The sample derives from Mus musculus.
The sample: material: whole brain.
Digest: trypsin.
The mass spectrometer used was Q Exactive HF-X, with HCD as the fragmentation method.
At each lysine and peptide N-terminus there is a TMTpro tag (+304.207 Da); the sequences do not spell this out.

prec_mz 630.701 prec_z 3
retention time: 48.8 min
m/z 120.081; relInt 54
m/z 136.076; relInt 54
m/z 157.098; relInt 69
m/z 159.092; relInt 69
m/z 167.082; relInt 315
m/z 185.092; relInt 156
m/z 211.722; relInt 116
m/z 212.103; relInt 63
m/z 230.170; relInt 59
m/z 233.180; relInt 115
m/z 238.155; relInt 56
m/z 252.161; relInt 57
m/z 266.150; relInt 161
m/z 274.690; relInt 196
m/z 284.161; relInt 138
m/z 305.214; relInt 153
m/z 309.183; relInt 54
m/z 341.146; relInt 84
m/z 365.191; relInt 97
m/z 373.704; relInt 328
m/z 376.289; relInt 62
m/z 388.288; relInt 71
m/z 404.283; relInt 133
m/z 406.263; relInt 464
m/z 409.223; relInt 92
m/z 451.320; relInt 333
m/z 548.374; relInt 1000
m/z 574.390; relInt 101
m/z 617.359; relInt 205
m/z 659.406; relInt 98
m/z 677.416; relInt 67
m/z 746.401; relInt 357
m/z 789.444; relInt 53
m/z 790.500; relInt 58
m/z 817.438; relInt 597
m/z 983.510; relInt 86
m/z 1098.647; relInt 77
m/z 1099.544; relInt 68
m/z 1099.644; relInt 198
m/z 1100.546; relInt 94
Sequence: TPNEAPSVLEPK
Confidence in the match: very high, 99%
Mods: only the fixed ones
Molecular formula: C72[13C]14H142N16[15N]4O26
Share of listed intensity explained: 70%
Taxon: Mus musculus
Marked peaks:
* 157.098 = int(PS-28)
* 167.082 = int(PS-18)
* 185.092 = int(PS)
* 212.103 = int(PN)
* 266.150 = int(PSV-18)
* 274.690 = y2^2
* 284.161 = int(PSV)
* 305.214 = whole tag
* 341.146 = int(PNE)
* 406.263 = b1
* 451.320 = y1
* 548.374 = y2
* 617.359 = b3
* 659.406 = y3-18
* 677.416 = y3
* 746.401 = b4
* 789.444 = a5
* 790.500 = y4
* 817.438 = b5
* 983.510 = b7-18